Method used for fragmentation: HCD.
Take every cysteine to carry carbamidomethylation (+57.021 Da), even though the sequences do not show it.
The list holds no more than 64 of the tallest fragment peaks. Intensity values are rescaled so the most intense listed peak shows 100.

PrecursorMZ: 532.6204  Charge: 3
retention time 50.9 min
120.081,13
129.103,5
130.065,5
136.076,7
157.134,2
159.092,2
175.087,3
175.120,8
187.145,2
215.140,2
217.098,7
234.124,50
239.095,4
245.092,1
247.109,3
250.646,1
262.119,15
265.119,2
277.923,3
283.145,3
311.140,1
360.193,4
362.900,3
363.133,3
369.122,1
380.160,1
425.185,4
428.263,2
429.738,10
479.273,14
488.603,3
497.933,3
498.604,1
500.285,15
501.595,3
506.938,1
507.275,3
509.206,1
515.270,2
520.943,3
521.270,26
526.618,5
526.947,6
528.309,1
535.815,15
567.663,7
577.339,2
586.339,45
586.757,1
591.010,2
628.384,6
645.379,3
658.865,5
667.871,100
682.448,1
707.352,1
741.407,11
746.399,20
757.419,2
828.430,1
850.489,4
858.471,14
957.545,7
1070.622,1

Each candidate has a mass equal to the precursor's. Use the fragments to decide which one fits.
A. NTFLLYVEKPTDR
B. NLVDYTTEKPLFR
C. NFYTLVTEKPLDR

Candidate C: NFYTLVTEKPLDR.

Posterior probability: 99%
Assignments: immonium F (120.081) | immonium Y (136.076) | y1+ (175.120) | TL-CO internal (187.145) | TL internal (215.140) | a2+ (234.124) | b2-NH3+ (245.092) | YT-H2O internal (247.109) | y4++ (250.646) | b2+ (262.119) | YT internal (265.119) | FY-CO internal (283.145) | FY internal (311.140) | b3+ (425.185) | y7++ (429.738) | y8++ (479.273) | y4+ (500.285) | b4-NH3+ (509.206) | prec-H2O+++ (526.618) | prec-NH3+++ (526.947) | y9++ (535.815) | y10-H2O++ (577.339) | y10++ (586.339) | y5+ (628.384) | y11-H2O++ (658.865) | y11++ (667.871) | y12++ (741.407) | y6+ (757.419) | y7+ (858.471) | y8+ (957.545) | y9+ (1070.622)